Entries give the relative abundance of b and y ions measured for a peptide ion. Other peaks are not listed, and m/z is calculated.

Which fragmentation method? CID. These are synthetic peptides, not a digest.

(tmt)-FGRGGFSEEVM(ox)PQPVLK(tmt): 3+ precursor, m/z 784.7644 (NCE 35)
343.24 (0.074) (y4^2); 376.28 (0.111) (y1); 455.80 (0.111) (y6^2); 489.36 (0.185) (y2); 529.32 (0.074) (y7^2); 534.28 (0.074) (b8^2);
598.80 (0.185) (b9^2); 648.33 (0.148) (b10^2); 685.48 (1.000) (y4); 721.85 (0.556) (b11^2); 770.38 (0.111) (b12^2); 834.41 (0.481) (b13^2);
910.59 (0.444) (y6); 932.47 (0.111) (b15^2); 989.01 (0.111) (b16^2); 1196.59 (0.037) (b9); 1295.66 (0.074) (b10); 1442.69 (0.185) (b11)

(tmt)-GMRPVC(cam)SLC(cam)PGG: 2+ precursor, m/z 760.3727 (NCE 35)
230.11 (0.110) (y3); 287.19 (0.010) (b1); 390.14 (0.080) (y4); 418.23 (0.010) (b2); 465.75 (0.030) (b6^2); 509.26 (0.030) (b7^2);
551.76 (0.060) (y10^2); 565.80 (0.080) (b8^2); 574.33 (0.090) (b3); 645.82 (1.000) (b9^2); 671.39 (0.050) (b4); 694.35 (0.070) (b10^2);
722.86 (0.250) (b11^2); 750.29 (0.030) (y7); 770.45 (0.030) (b5); 849.36 (0.040) (y8); 930.49 (0.020) (b6); 946.41 (0.030) (y9);
1017.52 (0.050) (b7); 1102.51 (0.080) (y10); 1130.60 (0.180) (b8); 1233.55 (0.010) (y11); 1290.63 (0.240) (b9)

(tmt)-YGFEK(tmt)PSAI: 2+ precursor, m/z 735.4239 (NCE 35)
387.22 (0.080) (y4); 393.23 (0.220) (b1); 450.26 (0.170) (b2); 542.32 (0.970) (b5^2); 590.84 (0.110) (b6^2); 597.32 (0.190) (b3);
634.36 (0.650) (b7^2); 669.88 (1.000) (b8^2); 726.37 (0.940) (b4); 744.48 (0.490) (y5); 873.52 (0.160) (y6); 1020.59 (0.130) (y7);
1077.61 (0.540) (y8); 1083.62 (0.240) (b5)

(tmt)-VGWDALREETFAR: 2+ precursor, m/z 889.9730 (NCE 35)
329.24 (0.060) (b1); 386.26 (0.050) (b2); 393.22 (0.010) (y3); 494.27 (0.220) (y4); 514.30 (0.020) (b7^2); 546.79 (0.150) (y9^2);
572.34 (0.080) (b3); 578.82 (0.030) (b8^2); 604.31 (0.020) (y10^2); 623.31 (0.150) (y5); 643.34 (0.050) (b9^2); 687.37 (1.000) (b4);
693.86 (0.030) (b10^2); 697.35 (0.020) (y11^2); 725.86 (0.060) (y12^2); 752.36 (0.120) (y6); 758.40 (0.110) (b5); 767.40 (0.090) (b11^2);
802.92 (0.230) (b12^2); 871.49 (0.140) (b6); 908.46 (0.010) (y7); 1021.54 (0.010) (y8); 1027.59 (0.070) (b7); 1092.58 (0.520) (y9);
1156.63 (0.130) (b8); 1207.61 (0.030) (y10); 1285.67 (0.190) (b9); 1386.72 (0.010) (b10); 1450.71 (0.020) (y12); 1533.79 (0.020) (b11);
1604.83 (0.130) (b12)

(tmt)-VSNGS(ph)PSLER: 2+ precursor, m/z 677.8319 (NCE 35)
301.17 (0.020) (y5^2); 304.16 (0.030) (y2); 329.24 (0.050) (b1); 416.27 (0.020) (b2); 417.25 (0.040) (y3); 530.31 (0.040) (b3);
587.34 (0.030) (b4); 601.33 (1.000) (y5); 754.33 (0.030) (b5); 825.35 (0.010) (y7); 1026.43 (0.020) (y9); 1051.50 (0.010) (b8);
1180.54 (0.040) (b9)

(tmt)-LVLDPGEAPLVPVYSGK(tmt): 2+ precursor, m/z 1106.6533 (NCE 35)
343.25 (0.060) (b1); 376.28 (0.010) (y1); 433.30 (0.020) (y2); 442.32 (0.110) (b2); 520.33 (0.040) (y3); 555.41 (0.080) (b3);
670.43 (1.000) (b4); 683.39 (0.060) (y4); 824.51 (0.020) (b6); 879.51 (0.610) (y6); 953.55 (0.150) (b7); 978.58 (0.050) (y7);
1024.59 (0.210) (b8); 1091.67 (0.010) (y8); 1188.72 (0.280) (y9); 1234.72 (0.050) (b10); 1259.76 (0.150) (y10); 1333.79 (0.240) (b11);
1388.80 (0.030) (y11); 1445.82 (0.020) (y12); 1529.91 (0.020) (b13); 1542.87 (0.800) (y13); 1657.90 (0.050) (y14); 1770.98 (0.030) (y15);
1870.05 (0.010) (y16)

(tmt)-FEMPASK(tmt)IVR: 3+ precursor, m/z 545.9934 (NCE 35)
175.12 (0.140) (y1); 274.19 (0.010) (y2); 372.77 (0.010) (y4^2); 377.24 (0.050) (b1); 387.27 (0.020) (y3); 416.28 (0.030) (y5^2);
451.80 (0.020) (y6^2); 500.33 (0.180) (y7^2); 506.28 (0.280) (b2); 565.85 (0.400) (y8^2); 625.35 (0.570) (b7^2); 630.37 (0.190) (y9^2);
637.32 (0.260) (b3); 681.90 (0.710) (b8^2); 731.43 (1.000) (b9^2); 734.37 (0.010) (b4); 744.53 (0.020) (y4); 805.41 (0.030) (b5);
831.56 (0.020) (y5); 892.44 (0.010) (b6); 999.65 (0.060) (y7)

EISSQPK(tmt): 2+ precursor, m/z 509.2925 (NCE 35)
243.13 (0.010) (b2); 330.17 (0.020) (b3); 344.71 (0.020) (y4^2); 376.28 (0.030) (y1); 388.23 (0.090) (y5^2); 417.20 (0.090) (b4);
444.77 (0.010) (y6^2); 473.33 (1.000) (y2); 545.26 (0.320) (b5); 601.39 (0.160) (y3); 642.31 (0.010) (b6); 688.42 (0.030) (y4);
775.45 (0.060) (y5); 888.54 (0.010) (y6)

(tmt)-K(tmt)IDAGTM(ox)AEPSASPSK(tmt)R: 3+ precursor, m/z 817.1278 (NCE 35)
408.27 (0.125) (b3^2); 529.81 (0.750) (y8^2); 587.43 (0.125) (b1); 631.86 (0.125) (b8^2); 696.38 (0.625) (b9^2); 700.51 (0.125) (b2);
782.40 (1.000) (y13^2); 1058.62 (0.500) (y8); 1391.76 (0.125) (b9)

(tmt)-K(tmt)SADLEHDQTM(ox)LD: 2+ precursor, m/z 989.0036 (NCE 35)
394.16 (0.010) (y3); 495.21 (0.030) (y4); 551.83 (0.070) (b6^2); 559.25 (0.050) (y9^2); 587.43 (0.130) (b1); 620.36 (0.150) (b7^2);
623.27 (0.050) (y5); 674.46 (0.050) (b2); 677.87 (1.000) (b8^2); 738.30 (0.020) (y6); 741.90 (0.570) (b9^2); 745.50 (0.070) (b3);
792.43 (0.230) (b10^2); 860.52 (0.860) (b4); 865.94 (0.630) (b11^2); 875.36 (0.180) (y7); 922.48 (0.910) (b12^2); 973.61 (0.080) (b5);
1004.40 (0.020) (y8); 1102.65 (0.450) (b6); 1117.48 (0.210) (y9); 1232.51 (0.020) (y10); 1239.71 (0.210) (b7); 1303.55 (0.010) (y11);
1354.74 (0.430) (b8); 1390.58 (0.030) (y12); 1482.80 (0.040) (b9); 1583.84 (0.010) (b10)

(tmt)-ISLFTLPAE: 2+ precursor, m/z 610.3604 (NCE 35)
219.10 (0.020) (y2); 316.15 (0.470) (y3); 429.23 (0.040) (y4); 530.28 (0.040) (y5); 543.37 (0.040) (b3); 677.35 (0.010) (y6);
690.44 (0.030) (b4); 791.49 (0.050) (b5); 904.57 (1.000) (b6); 1072.66 (0.020) (b8)

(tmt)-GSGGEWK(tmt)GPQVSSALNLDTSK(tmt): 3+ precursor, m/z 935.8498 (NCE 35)
287.19 (0.010) (b1); 374.22 (0.030) (b2); 376.28 (0.110) (y1); 431.25 (0.020) (b3); 463.31 (0.110) (y2); 488.27 (0.030) (b4);
545.82 (0.030) (y8^2); 564.36 (0.590) (y3); 580.83 (0.270) (b7^2); 589.33 (0.070) (y9^2); 609.34 (0.130) (b8^2); 617.31 (0.190) (b5);
657.86 (0.040) (b9^2); 679.38 (0.300) (y4); 721.89 (0.640) (b10^2); 746.41 (0.010) (y12^2); 771.43 (0.540) (b11^2); 792.47 (0.210) (y5);
794.94 (0.040) (y13^2); 803.39 (0.090) (b6); 814.94 (0.330) (b12^2); 823.45 (0.020) (y14^2); 858.46 (0.320) (b13^2); 893.98 (0.560) (b14^2);
906.51 (0.360) (y6); 950.52 (0.250) (b15^2); 1002.08 (0.110) (y15^2); 1007.54 (0.630) (b16^2); 1019.59 (0.230) (y7); 1064.08 (0.330) (b17^2);
1090.63 (0.130) (y8); 1095.12 (0.140) (y16^2); 1121.60 (1.000) (b18^2); 1159.64 (0.050) (y17^2); 1160.65 (0.140) (b7); 1172.12 (0.080) (b19^2);
1177.66 (0.160) (y9); 1188.15 (0.020) (y18^2); 1215.64 (0.060) (b20^2); 1216.66 (0.080) (y19^2); 1217.67 (0.090) (b8); 1260.18 (0.060) (y20^2);
1264.69 (0.300) (y10); 1314.72 (0.010) (b9); 1363.76 (0.060) (y11); 1442.78 (0.010) (b10); 1491.82 (0.010) (y12); 1541.85 (0.030) (b11);
1588.87 (0.040) (y13); 1628.88 (0.020) (b12); 1645.90 (0.080) (y14); 1715.91 (0.020) (b13)

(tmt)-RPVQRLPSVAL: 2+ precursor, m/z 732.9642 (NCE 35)
386.27 (0.280) (b1); 389.24 (0.030) (y4); 433.78 (0.120) (b5^2); 486.29 (0.070) (y5); 490.32 (0.210) (b6^2); 538.85 (0.030) (b7^2);
540.33 (0.010) (y10^2); 582.39 (0.100) (b3); 599.38 (0.060) (y6); 631.90 (0.160) (b9^2); 667.42 (0.360) (b10^2); 710.45 (0.200) (b4);
755.48 (0.020) (y7); 866.55 (0.040) (b5); 883.54 (0.020) (y8); 979.64 (0.020) (b6); 1079.66 (1.000) (y10)

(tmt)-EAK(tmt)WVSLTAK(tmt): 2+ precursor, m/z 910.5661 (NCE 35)
359.21 (0.120) (b1); 376.28 (0.240) (y1); 430.25 (0.050) (b2); 447.31 (0.260) (y2); 536.83 (0.050) (b5^2); 548.36 (0.260) (y3);
580.35 (0.080) (b6^2); 636.89 (0.060) (b7^2); 661.44 (0.200) (y4); 687.41 (0.130) (b8^2); 695.94 (0.200) (y8^2); 722.93 (0.130) (b9^2);
731.46 (1.000) (y9^2); 748.48 (0.660) (y5); 787.51 (0.440) (b3); 847.55 (0.370) (y6); 973.59 (0.300) (b4); 1033.62 (0.430) (y7);
1072.66 (0.490) (b5); 1159.69 (0.200) (b6); 1272.77 (0.260) (b7); 1373.82 (0.220) (b8); 1390.88 (0.110) (y8); 1444.86 (0.290) (b9);
1461.92 (0.240) (y9)